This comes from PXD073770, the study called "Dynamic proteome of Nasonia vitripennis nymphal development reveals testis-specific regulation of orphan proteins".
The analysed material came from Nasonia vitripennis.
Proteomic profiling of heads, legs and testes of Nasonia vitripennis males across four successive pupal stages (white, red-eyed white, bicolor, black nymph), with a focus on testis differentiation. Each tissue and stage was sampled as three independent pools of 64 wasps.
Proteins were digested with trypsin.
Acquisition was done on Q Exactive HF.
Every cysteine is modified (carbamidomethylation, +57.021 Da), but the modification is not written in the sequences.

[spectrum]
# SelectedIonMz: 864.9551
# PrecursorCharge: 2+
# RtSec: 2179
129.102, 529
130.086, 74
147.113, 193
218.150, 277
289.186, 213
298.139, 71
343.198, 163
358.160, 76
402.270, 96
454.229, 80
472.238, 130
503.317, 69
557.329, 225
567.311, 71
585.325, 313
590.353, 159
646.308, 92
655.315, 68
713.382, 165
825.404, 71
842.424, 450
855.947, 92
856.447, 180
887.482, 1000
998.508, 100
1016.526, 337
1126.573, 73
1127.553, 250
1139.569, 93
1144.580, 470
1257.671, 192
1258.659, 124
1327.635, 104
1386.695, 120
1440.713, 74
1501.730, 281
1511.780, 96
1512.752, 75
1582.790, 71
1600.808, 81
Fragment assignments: 147.113 = y1, 218.150 = y2, 289.186 = y3, 402.270 = y4, 503.317 = y5, 590.353 = y6, 887.482 = y9, 1016.526 = y10, 1144.580 = y11, 1257.671 = y12, 1386.695 = y13, 1501.730 = y14, 1600.808 = y15, 343.198 = b3, 472.238 = b4, 585.325 = b5, 713.382 = b6, 842.424 = b7, 1139.569 = b10, 1327.635 = b12, 1440.713 = b13, 1582.790 = b15, 129.102 = y1-H2O, 130.086 = y1-NH3, 998.508 = y10-H2O, 1126.573 = y11-H2O, 1127.553 = y11-NH3, 454.229 = b4-H2O, 567.311 = b5-H2O, 825.404 = b7-NH3, 655.315 = b12-H2O²⁺, 557.329 = a5, 855.947 = parent-H2O²⁺, 856.447 = parent-NH3²⁺, 298.139 = int EPA, 358.160 = int DEI
Peptide: KVDEIQEPAESTLAAK
Probability: 99%
Other candidates: nothing close
Modified residues: none | Calculated mass: 1727.8941 Da | Mass error: +0.9 ppm | Backbone bonds with an ion: 13 of 15 | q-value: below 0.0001